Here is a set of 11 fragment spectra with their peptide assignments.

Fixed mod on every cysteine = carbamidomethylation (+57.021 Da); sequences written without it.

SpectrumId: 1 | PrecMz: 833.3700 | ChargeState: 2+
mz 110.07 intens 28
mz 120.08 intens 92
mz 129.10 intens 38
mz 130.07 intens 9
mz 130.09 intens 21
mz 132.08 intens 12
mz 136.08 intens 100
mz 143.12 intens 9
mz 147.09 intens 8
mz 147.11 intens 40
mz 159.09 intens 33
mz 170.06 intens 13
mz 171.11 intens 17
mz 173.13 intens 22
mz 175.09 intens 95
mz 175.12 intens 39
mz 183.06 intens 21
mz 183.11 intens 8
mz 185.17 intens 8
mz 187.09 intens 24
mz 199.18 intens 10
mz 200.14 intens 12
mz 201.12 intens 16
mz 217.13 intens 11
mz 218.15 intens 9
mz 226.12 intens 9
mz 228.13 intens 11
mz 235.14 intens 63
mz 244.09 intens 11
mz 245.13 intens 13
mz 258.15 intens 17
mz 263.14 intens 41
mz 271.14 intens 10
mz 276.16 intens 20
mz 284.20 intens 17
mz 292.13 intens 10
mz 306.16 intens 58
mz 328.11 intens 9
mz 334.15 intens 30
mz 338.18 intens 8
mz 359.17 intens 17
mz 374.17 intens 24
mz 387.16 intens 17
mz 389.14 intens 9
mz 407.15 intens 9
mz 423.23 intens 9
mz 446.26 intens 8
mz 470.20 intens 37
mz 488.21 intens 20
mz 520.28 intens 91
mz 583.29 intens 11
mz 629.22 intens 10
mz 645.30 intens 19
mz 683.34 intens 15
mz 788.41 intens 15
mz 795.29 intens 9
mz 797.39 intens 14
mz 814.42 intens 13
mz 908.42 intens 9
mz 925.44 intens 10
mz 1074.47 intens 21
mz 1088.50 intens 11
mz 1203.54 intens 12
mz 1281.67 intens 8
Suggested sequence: VYVDDPDDWDLADK (prob. 0.90)
Formula: C74H104N16O28
Theoretical neutral mass: 1664.7206 Da
Peak assignments: 129.10 y(1)-H2O, 130.09 y(1)-NH3, 136.08 imm. Y, 147.11 y(1), 159.09 imm. W, 235.14 a(2), 245.13 b(2)-H2O, 263.14 b(2), 328.11 DDP internal, 446.26 y(4), 629.22 PDDWD internal, 1074.47 y(9)

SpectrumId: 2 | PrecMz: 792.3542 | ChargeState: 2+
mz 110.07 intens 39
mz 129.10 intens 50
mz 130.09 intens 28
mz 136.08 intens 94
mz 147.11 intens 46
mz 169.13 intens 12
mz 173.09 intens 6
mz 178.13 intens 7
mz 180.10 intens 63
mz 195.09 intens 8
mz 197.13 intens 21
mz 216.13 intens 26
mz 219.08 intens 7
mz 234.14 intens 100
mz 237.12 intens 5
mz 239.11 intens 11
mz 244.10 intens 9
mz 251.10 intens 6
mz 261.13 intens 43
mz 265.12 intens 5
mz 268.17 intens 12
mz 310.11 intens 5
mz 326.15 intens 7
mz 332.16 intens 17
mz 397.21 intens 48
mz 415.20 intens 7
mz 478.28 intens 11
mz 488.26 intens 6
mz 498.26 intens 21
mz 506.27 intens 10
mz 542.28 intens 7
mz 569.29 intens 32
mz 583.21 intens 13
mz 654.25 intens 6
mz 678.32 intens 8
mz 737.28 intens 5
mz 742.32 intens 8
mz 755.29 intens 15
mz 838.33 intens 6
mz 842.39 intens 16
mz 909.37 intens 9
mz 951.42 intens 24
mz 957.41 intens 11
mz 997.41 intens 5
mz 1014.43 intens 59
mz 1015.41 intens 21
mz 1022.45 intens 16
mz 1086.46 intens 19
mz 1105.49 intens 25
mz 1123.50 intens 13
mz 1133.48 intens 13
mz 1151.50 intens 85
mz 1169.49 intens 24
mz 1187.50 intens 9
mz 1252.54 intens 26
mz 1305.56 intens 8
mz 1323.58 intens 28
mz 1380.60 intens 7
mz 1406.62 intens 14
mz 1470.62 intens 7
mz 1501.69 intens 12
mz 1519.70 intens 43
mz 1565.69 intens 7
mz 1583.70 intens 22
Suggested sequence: LM[Oxidation]ATHGDSADATYSK (prob. 0.99)
Formula: C65H102N18O26S
Theoretical neutral mass: 1582.6933 Da
Species: Spodoptera frugiperda
Peak assignments: 110.07 imm. H, 129.10 y(1)-H2O, 130.09 y(1)-NH3, 136.08 imm. Y, 147.11 y(1), 173.09 AT internal, 195.09 HG internal, 197.13 b(2)-CH4SO, 216.13 y(2)-H2O, 219.08 M[Oxidation]A internal, 234.14 y(2), 237.12 TY-CO internal, 239.11 TH internal, 251.10 YS internal, 261.13 b(2), 265.12 TY internal, 268.17 b(3)-CH4SO, 310.11 HGD internal, 332.16 b(3), 397.21 y(3), 415.20 b(4)-H2O, 498.26 y(4), 506.27 b(5)-CH4SO, 569.29 y(5), 678.32 b(7)-CH4SO, 742.32 b(7), 842.39 y(8), 951.42 b(10)-CH4SO, 957.41 y(9), 997.41 b(10)-H2O, 1014.43 y(10), 1015.41 b(10), 1022.45 b(11)-CH4SO, 1086.46 b(11), 1123.50 b(12)-CH4SO, 1133.48 y(11)-H2O, 1151.50 y(11), 1169.49 b(12)-H2O, 1187.50 b(12), 1252.54 y(12), 1305.56 y(13)-H2O, 1323.58 y(13), 1406.62 y(14)-CH4SO, 1470.62 y(14), 1583.70 prec

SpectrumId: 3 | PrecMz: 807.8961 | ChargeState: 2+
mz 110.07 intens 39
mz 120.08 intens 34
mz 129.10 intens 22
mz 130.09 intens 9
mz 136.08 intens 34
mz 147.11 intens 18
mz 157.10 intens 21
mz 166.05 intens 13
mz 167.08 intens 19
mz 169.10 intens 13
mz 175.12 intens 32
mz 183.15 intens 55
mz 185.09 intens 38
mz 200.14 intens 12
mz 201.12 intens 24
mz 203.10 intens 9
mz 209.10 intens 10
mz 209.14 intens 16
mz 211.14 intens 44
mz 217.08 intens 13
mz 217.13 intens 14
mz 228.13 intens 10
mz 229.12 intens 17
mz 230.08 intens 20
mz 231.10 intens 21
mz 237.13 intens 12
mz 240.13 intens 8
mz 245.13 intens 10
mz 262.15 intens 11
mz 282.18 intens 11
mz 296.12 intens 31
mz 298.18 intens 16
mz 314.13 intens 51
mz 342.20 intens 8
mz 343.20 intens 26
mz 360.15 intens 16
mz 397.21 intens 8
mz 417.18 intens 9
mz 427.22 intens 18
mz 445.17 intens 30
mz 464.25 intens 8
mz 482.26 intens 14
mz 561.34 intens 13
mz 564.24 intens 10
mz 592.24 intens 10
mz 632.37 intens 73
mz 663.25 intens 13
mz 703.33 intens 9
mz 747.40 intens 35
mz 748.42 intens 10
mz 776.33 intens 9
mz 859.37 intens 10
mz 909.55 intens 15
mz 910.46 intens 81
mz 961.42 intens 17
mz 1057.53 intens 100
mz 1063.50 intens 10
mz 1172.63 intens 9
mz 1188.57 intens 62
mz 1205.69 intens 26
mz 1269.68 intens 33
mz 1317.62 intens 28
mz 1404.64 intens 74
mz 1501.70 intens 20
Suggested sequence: LPSEMFYDASLVSR (prob. 0.99)
Formula: C72H111N17O23S
Theoretical neutral mass: 1613.7759 Da
Peak assignments: 120.08 imm. F, 136.08 imm. Y, 157.10 PS-CO internal, 167.08 PS-H2O internal, 175.12 y(1), 183.15 a(2), 185.09 PS internal, 201.12 SL internal, 211.14 b(2), 217.08 SE internal, 245.13 y(2)-NH3, 262.15 y(2), 296.12 PSE-H2O internal, 298.18 b(3), 314.13 PSE internal, 427.22 b(4), 445.17 PSEM internal, 561.34 y(5), 592.24 PSEMF internal, 632.37 y(6), 747.40 y(7), 910.46 y(8), 1057.53 y(9), 1188.57 y(10), 1317.62 y(11), 1404.64 y(12), 1501.70 y(13)

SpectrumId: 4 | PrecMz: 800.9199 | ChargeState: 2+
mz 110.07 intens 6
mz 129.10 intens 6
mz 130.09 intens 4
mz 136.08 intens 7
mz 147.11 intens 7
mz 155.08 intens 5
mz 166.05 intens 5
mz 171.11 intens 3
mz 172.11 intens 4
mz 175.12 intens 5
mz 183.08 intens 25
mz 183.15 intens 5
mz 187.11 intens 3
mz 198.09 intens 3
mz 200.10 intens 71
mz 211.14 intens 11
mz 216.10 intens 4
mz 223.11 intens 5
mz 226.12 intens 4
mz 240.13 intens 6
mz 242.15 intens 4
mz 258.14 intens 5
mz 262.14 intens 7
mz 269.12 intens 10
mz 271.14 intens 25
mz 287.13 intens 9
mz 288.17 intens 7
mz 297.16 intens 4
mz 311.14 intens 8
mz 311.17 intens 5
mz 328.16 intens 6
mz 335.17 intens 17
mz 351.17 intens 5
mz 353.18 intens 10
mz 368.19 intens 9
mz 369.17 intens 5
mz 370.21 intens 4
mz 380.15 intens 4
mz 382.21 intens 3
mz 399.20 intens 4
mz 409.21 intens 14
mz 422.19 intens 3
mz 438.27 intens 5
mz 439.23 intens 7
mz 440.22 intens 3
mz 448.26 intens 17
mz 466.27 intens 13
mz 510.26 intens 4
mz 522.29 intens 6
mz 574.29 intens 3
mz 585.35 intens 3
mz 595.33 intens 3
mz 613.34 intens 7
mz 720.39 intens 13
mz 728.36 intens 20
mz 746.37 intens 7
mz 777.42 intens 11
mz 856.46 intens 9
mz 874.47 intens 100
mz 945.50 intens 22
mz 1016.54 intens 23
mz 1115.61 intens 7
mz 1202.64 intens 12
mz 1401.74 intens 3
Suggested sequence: AQAQSVAAPGPTIFDK (prob. 0.99)
Formula: C71H113N19O23
Theoretical neutral mass: 1599.8257 Da
Peak assignments: 129.10 y(1)-H2O, 130.09 y(1)-NH3, 147.11 y(1), 155.08 PG internal, 171.11 VA internal, 172.11 a(2), 183.08 b(2)-NH3, 187.11 SV internal, 198.09 QS-H2O internal, 200.10 b(2), 216.10 QS internal, 226.12 APG internal, 240.13 AAP internal, 242.15 VAA internal, 258.14 SVA internal, 262.14 y(2), 269.12 AQS-H2O internal, 271.14 b(3), 287.13 AQS internal, 297.16 AAPG internal, 328.16 QAQ internal, 353.18 PGPT internal, 399.20 b(4), 409.21 y(3), 466.27 PGPTI internal, 522.29 y(4), 574.29 PTIFD internal, 613.34 PGPTIF internal, 720.39 y(6), 777.42 y(7), 856.46 y(8)-H2O, 874.47 y(8), 945.50 y(9), 1016.54 y(10), 1115.61 y(11), 1202.64 y(12), 1401.74 y(14)

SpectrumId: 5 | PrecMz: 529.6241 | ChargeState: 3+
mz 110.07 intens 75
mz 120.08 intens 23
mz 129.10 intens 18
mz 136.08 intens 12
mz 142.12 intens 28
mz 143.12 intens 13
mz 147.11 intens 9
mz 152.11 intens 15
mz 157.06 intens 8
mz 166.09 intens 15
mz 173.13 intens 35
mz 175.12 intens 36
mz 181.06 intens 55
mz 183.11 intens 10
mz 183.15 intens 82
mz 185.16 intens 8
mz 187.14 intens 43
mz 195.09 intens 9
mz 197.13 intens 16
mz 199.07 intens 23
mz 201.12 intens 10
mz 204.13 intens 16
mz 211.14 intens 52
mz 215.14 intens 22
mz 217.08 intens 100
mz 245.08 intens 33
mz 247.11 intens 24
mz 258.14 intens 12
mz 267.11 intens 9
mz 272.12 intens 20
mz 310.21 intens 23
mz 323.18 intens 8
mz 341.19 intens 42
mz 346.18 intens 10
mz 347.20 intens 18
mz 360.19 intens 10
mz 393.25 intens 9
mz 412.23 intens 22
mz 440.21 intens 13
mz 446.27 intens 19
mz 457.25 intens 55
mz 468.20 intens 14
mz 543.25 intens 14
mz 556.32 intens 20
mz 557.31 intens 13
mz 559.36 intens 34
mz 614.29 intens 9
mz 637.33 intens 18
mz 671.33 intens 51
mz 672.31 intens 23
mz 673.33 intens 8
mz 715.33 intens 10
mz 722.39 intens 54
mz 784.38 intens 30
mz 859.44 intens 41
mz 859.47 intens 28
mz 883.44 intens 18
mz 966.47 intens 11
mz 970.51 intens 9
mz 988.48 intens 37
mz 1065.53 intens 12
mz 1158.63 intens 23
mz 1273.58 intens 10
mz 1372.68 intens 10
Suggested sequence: LTVDGIEHYLVATR (prob. 0.99)
Formula: C71H115N19O22
Theoretical neutral mass: 1585.8464 Da
Peak assignments: 110.07 imm. H, 136.08 imm. Y, 175.12 y(1), 187.14 a(2), 197.13 b(2)-H2O, 215.14 b(2), 272.12 VDG internal, 347.20 y(3), 446.27 y(4), 543.25 IEHY internal, 559.36 y(5), 637.33 y(11)++, 859.47 y(7), 970.51 y(8)-H2O, 1158.63 y(10)

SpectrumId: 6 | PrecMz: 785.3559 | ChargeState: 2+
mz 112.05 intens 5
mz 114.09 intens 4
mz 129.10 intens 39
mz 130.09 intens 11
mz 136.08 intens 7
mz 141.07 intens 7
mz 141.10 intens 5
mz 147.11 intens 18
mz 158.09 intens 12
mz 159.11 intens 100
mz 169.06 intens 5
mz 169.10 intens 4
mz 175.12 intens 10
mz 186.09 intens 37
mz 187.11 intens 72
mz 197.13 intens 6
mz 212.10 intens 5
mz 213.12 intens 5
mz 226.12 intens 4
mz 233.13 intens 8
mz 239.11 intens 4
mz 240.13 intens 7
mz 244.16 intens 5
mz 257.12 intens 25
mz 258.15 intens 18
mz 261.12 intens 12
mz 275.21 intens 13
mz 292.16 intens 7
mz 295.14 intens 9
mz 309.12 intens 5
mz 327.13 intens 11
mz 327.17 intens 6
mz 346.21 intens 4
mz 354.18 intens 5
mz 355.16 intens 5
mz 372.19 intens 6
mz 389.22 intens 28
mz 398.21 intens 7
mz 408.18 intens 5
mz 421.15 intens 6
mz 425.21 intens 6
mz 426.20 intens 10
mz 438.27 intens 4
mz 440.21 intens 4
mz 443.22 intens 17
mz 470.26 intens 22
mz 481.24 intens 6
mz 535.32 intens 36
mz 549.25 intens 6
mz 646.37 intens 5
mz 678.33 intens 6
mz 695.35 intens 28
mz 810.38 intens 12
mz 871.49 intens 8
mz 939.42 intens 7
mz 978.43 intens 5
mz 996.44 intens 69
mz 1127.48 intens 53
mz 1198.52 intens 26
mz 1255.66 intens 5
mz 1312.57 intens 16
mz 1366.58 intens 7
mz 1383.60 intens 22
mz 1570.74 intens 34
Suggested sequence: SVANAMGEDCPYKK (prob. 0.99)
Formula: C65H104N18O23S2
Theoretical neutral mass: 1568.6963 Da
Peak assignments: 129.10 y(1)-H2O, 130.09 y(1)-NH3, 136.08 imm. Y, 147.11 y(1), 158.09 AN-CO internal, 159.11 a(2), 169.10 b(2)-H2O, 186.09 AN internal, 187.11 b(2), 233.13 PY-CO internal, 240.13 b(3)-H2O, 257.12 ANA internal, 258.15 b(3), 261.12 PY internal, 275.21 y(2), 292.16 YK internal, 354.18 b(4)-H2O, 355.16 b(4)-NH3, 372.19 b(4), 389.22 PYK internal, 421.15 CPY internal, 425.21 b(5)-H2O, 426.20 b(5)-NH3, 438.27 y(3), 443.22 b(5), 535.32 y(4), 549.25 CPYK internal, 678.33 y(5)-NH3, 695.35 y(5), 810.38 y(6), 939.42 y(7), 978.43 y(8)-H2O, 996.44 y(8), 1127.48 y(9), 1198.52 y(10), 1312.57 y(11), 1366.58 y(12)-NH3, 1383.60 y(12)

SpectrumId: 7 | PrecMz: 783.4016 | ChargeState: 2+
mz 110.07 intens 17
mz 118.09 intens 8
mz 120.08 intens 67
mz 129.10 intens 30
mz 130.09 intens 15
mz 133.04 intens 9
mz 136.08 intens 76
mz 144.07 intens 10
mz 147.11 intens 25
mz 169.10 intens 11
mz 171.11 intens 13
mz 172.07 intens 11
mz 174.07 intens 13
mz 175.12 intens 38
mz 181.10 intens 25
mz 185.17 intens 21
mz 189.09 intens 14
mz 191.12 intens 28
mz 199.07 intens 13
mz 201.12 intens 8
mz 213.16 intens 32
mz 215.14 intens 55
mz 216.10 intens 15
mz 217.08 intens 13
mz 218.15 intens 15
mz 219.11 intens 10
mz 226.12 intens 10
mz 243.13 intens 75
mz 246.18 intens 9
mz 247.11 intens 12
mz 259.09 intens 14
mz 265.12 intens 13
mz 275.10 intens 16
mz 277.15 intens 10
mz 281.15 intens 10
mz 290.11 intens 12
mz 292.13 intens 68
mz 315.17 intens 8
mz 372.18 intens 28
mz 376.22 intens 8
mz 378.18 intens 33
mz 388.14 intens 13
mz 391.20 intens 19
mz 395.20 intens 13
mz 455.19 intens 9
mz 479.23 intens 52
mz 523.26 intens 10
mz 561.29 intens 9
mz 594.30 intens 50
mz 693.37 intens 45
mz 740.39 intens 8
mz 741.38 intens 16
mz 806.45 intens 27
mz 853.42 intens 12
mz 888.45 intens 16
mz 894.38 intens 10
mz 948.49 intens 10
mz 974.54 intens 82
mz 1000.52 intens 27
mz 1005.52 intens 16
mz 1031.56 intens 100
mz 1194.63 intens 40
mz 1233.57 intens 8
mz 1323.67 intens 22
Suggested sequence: LEEYGPALVAQGYR (prob. 0.99)
Formula: C71H108N18O22
Theoretical neutral mass: 1564.7886 Da
Peak assignments: 136.08 imm. Y, 169.10 PA internal, 171.11 VA internal, 175.12 y(1), 185.17 LV-CO internal, 213.16 LV internal, 215.14 a(2), 226.12 GPA internal, 243.13 b(2), 259.09 EE internal, 372.18 b(3), 378.18 y(3)-NH3, 395.20 y(3), 523.26 y(4), 594.30 y(5), 693.37 y(6), 806.45 y(7), 974.54 y(9), 1031.56 y(10), 1194.63 y(11), 1323.67 y(12)

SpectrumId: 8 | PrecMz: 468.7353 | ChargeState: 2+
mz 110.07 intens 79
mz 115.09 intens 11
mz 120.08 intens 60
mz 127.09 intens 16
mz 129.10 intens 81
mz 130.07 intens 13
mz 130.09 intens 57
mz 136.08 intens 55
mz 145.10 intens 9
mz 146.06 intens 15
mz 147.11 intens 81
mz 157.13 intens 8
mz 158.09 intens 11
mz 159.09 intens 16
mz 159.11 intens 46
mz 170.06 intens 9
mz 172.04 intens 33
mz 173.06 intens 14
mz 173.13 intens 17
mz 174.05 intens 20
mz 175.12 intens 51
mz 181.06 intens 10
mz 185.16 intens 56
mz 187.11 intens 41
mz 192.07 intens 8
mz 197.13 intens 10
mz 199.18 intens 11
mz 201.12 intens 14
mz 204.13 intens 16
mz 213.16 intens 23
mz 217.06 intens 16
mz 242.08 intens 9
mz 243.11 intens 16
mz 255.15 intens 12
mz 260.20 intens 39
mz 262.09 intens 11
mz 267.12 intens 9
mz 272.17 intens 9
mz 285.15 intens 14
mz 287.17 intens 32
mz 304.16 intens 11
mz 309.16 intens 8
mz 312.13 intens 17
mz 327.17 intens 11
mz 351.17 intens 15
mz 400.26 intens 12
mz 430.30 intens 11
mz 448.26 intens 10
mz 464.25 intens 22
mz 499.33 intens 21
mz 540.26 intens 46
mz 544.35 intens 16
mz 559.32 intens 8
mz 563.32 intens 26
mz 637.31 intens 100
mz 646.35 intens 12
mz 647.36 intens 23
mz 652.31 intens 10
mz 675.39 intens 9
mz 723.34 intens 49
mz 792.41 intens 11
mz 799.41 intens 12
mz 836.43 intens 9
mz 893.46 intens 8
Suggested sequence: M[Oxidation]NMNGILK (prob. 0.90)
Formula: C38H69N11O12S2
Theoretical neutral mass: 935.4569 Da
Peak assignments: 129.10 y(1)-H2O, 130.09 y(1)-NH3, 147.11 y(1), 260.20 y(2), 262.09 b(2), 430.30 y(4), 544.35 y(5), 675.39 y(6)

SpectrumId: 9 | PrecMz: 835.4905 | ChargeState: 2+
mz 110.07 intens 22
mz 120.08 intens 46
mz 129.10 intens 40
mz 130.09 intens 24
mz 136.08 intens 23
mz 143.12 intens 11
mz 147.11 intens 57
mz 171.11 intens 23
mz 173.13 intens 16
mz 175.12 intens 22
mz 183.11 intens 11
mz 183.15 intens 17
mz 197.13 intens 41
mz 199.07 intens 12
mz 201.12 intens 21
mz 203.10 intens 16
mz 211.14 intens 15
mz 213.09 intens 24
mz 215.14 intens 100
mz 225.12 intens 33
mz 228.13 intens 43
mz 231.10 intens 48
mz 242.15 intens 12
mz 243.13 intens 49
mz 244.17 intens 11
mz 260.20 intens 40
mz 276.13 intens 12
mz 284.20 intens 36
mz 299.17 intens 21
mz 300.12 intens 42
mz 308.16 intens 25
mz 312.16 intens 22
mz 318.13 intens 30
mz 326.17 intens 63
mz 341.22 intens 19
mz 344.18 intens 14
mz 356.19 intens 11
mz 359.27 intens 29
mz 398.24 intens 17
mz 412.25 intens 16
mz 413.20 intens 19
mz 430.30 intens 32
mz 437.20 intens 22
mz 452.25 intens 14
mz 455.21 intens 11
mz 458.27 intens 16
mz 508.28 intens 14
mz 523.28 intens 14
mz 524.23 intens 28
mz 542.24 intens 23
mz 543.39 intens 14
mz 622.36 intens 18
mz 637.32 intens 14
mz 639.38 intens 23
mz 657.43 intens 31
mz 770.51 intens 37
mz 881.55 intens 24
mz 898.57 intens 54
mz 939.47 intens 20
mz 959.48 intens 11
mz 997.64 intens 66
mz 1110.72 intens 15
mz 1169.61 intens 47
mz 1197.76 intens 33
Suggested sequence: ELTESLVQLNLAVIK (prob. 0.99)
Formula: C75H132N18O24
Theoretical neutral mass: 1668.9662 Da
Peak assignments: 129.10 y(1)-H2O, 130.09 y(1)-NH3, 143.12 AV-CO internal, 147.11 y(1), 171.11 AV internal, 173.13 SL-CO internal, 183.11 SL-H2O internal, 201.12 SL internal, 203.10 TE-CO internal, 213.09 TE-H2O internal, 215.14 a(2), 225.12 b(2)-H2O, 228.13 VQ internal, 231.10 TE internal, 242.15 QL internal, 243.13 b(2), 260.20 y(2), 284.20 LAV internal, 299.17 NLA internal, 300.12 TES-H2O internal, 318.13 TES internal, 326.17 b(3)-H2O, 341.22 LVQ internal, 344.18 b(3), 356.19 QLN internal, 359.27 y(3), 398.24 NLAV internal, 412.25 LNLA internal, 430.30 y(4), 455.21 b(4)-H2O, 542.24 b(5)-H2O, 543.39 y(5), 657.43 y(6), 770.51 y(7), 881.55 y(8)-NH3, 898.57 y(8), 997.64 y(9), 1110.72 y(10), 1197.76 y(11)

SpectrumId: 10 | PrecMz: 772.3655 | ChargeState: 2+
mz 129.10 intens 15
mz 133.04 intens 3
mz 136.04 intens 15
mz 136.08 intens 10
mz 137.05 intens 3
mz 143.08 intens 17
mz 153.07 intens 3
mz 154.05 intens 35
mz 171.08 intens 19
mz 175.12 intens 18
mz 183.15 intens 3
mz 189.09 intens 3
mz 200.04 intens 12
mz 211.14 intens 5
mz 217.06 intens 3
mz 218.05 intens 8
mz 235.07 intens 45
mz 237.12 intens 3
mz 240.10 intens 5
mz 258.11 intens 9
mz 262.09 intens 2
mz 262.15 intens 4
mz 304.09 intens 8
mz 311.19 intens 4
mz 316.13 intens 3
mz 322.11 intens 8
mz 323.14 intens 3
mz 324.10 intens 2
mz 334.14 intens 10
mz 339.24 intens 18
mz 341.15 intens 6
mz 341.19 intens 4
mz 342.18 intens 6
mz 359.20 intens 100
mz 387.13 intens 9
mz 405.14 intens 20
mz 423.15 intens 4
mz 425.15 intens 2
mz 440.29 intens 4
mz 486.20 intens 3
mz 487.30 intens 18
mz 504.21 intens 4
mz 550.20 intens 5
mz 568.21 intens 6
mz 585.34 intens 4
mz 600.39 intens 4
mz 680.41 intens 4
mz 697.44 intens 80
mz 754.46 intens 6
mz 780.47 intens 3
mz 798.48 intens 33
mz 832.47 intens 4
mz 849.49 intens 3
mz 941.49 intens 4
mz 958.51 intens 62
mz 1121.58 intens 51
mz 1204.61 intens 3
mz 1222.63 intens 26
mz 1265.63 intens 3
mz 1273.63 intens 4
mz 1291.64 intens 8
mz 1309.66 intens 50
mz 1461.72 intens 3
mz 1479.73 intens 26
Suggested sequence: SM[Oxidation]STYCTPLKPSR (prob. 0.99)
Formula: C64H106N18O22S2
Theoretical neutral mass: 1542.7170 Da
Peak assignments: 133.04 imm. C(cam), 136.08 imm. Y, 171.08 b(2)-CH4SO, 175.12 y(1), 183.15 PL-CO internal, 189.09 ST internal, 211.14 PL internal, 217.06 b(2)-H2O, 235.07 b(2), 258.11 b(3)-CH4SO, 262.09 CT internal, 262.15 y(2), 304.09 b(3)-H2O, 322.11 b(3), 324.10 YC internal, 339.24 PLK internal, 341.19 y(3)-H2O, 342.18 y(3)-NH3, 359.20 y(3), 405.14 b(4)-H2O, 423.15 b(4), 425.15 TYC internal, 440.29 TPLK internal, 487.30 y(4), 568.21 b(5)-H2O, 600.39 y(5), 680.41 y(6)-NH3, 697.44 y(6), 780.47 y(7)-H2O, 798.48 y(7), 941.49 y(8)-NH3, 958.51 y(8), 1121.58 y(9), 1204.61 y(10)-H2O, 1222.63 y(10), 1291.64 y(11)-H2O, 1309.66 y(11)

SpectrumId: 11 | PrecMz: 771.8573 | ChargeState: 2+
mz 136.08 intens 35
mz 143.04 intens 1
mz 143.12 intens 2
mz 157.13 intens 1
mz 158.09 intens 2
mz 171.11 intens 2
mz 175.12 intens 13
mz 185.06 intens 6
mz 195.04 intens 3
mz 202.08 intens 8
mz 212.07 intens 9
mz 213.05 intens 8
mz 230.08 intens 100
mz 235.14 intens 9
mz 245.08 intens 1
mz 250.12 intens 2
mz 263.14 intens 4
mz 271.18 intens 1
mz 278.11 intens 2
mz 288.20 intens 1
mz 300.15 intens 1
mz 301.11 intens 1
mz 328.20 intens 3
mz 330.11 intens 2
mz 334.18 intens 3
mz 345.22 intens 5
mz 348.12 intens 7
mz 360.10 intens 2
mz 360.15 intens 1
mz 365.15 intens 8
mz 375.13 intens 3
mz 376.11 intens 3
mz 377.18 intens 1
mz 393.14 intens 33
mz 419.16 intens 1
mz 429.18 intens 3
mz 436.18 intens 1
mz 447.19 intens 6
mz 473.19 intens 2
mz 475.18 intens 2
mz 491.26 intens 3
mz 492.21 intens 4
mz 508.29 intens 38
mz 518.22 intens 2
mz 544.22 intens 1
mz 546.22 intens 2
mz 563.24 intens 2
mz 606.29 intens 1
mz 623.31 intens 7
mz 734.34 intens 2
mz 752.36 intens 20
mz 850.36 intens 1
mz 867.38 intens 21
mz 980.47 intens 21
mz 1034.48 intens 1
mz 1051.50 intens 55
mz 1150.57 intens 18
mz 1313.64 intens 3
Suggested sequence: DNYVALDEDYGLR (prob. 0.99)
Formula: C67H99N17O25
Theoretical neutral mass: 1541.6998 Da
Peak assignments: 136.08 imm. Y, 143.12 VA-CO internal, 158.09 y(1)-NH3, 171.11 VA internal, 175.12 y(1), 202.08 a(2), 212.07 b(2)-H2O, 213.05 b(2)-NH3, 230.08 b(2), 235.14 YV-CO internal, 245.08 DE internal, 250.12 NY-CO internal, 263.14 YV internal, 271.18 y(2)-NH3, 278.11 NY internal, 288.20 y(2), 300.15 ALD internal, 328.20 y(3)-NH3, 334.18 YVA internal, 345.22 y(3), 360.10 DED internal, 365.15 a(3), 375.13 b(3)-H2O, 376.11 b(3)-NH3, 377.18 NYV internal, 393.14 b(3), 473.19 LDED internal, 475.18 b(4)-NH3, 491.26 y(4)-NH3, 492.21 b(4), 508.29 y(4), 546.22 b(5)-NH3, 563.24 b(5), 606.29 y(5)-NH3, 623.31 y(5), 734.34 y(6)-H2O, 752.36 y(6), 850.36 y(7)-NH3, 867.38 y(7), 980.47 y(8), 1034.48 y(9)-NH3, 1051.50 y(9), 1150.57 y(10), 1313.64 y(11)

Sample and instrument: Species in the dataset: Spodoptera frugiperda and Trichoplusia ni. Proteolysis: trypsin. Processing: isotope clusters collapsed and converted to charge 1; other peaks left as measured.